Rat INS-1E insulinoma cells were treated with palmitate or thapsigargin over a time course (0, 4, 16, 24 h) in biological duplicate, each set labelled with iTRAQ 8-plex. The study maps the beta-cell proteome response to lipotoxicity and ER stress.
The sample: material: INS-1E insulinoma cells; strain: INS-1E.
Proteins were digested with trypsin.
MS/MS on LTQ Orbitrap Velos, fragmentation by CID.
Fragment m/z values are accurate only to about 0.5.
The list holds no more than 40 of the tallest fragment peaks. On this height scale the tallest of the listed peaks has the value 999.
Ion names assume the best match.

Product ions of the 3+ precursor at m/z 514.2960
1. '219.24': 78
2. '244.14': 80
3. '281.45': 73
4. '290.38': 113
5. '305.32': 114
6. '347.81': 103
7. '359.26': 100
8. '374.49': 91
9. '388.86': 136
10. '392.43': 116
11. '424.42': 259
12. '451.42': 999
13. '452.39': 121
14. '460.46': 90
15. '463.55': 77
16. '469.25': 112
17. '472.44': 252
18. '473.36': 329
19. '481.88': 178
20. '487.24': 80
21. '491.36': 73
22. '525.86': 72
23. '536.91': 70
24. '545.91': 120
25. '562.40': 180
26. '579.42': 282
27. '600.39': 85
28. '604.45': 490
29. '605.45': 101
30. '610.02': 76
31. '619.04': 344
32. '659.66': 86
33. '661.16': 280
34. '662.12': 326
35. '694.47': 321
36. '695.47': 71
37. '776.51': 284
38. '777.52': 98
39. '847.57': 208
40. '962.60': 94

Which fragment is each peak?
y_2++ (290.38); y_3++ (347.81); y_4-H2O++ (374.49); b_5++ (388.86); b_1 (392.43); b_6++ (424.42); y_1 (451.42); y_1 isotope (452.39); y_6-H2O++ (460.46); y_6++ (469.25); b_7++ (481.88); b_2 (491.36); y_7++ (525.86); b_8-H2O++ (536.91); b_8++ (545.91); y_2-NH3 (562.40); y_2 (579.42); b_3 (604.45); b_3 isotope (605.45); y_3 (694.47); y_3 isotope (695.47); b_5 (776.51); b_5 isotope (777.52); b_6 (847.57); b_7 (962.60)

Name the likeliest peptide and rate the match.
[iTRAQ8plex]-SVLGDADQK[iTRAQ8plex]
Confidence in the match: 99%

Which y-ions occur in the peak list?
y1, y2, y3, y6 and y7.

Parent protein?
Alanine--tRNA ligase, cytoplasmic (Aars1, P50475, Rattus norvegicus), residues 617 to 625.